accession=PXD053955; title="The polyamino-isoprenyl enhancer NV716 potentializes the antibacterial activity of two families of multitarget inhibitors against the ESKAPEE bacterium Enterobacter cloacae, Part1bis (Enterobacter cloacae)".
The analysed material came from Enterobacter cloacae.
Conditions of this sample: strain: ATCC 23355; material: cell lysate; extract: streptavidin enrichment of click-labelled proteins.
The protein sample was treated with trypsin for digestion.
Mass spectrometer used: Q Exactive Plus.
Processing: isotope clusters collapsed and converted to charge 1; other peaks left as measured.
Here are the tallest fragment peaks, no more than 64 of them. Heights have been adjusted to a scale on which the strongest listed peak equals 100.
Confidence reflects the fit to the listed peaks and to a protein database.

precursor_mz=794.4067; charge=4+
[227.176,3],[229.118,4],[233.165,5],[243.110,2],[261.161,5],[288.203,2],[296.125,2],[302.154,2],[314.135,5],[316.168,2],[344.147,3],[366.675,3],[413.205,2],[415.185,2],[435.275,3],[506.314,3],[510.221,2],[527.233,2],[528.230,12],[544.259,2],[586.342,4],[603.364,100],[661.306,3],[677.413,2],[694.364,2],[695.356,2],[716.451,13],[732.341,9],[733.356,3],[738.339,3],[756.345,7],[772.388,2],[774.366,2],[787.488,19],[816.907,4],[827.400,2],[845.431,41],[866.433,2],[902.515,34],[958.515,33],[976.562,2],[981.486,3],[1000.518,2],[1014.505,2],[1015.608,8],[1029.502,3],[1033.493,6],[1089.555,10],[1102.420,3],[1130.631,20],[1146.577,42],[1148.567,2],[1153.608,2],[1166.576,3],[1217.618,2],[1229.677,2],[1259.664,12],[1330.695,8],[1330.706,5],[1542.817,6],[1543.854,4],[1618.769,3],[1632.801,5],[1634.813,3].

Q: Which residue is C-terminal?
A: Arginine, symbol R.

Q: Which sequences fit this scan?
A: GHHTDIAIIMGLAGNMPDTVDIDAIPAFIR
Confidence in the match: 0.99
Other possibilities: none

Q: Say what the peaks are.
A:
227.18	int. II
229.12	int. DI
233.17	int. FI-CO
243.11	int. AGN
261.16	int. FI
288.20	y(2)
302.15	int. IMG
314.14	b(3)-H2O
316.17	int. PAF
344.15	int. DID
366.68	b(7)^2
413.21	int. PDTV
415.19	b(4)-H2O
435.28	y(3)
506.31	y(4)
528.23	int. PDTVD
586.34	y(5)-NH3
603.36	y(5)
661.31	b(6)
694.36	b(14)^2
716.45	y(6)
732.34	b(7)
787.49	y(7)
816.91	b(16)^2
845.43	b(8)
902.52	y(8)
958.52	b(9)
1014.51	b(20)-NH3^2
1015.61	y(9)
1089.56	b(10)
1130.63	y(10)
1146.58	b(11)
1229.68	y(11)
1259.66	b(12)
1330.70	b(13)
1542.82	y(14)
1632.80	b(16)

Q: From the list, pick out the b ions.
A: b6, b7, b8, b9, b10, b11, b12, b13, b14 and b16.

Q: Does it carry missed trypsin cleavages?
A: None were missed.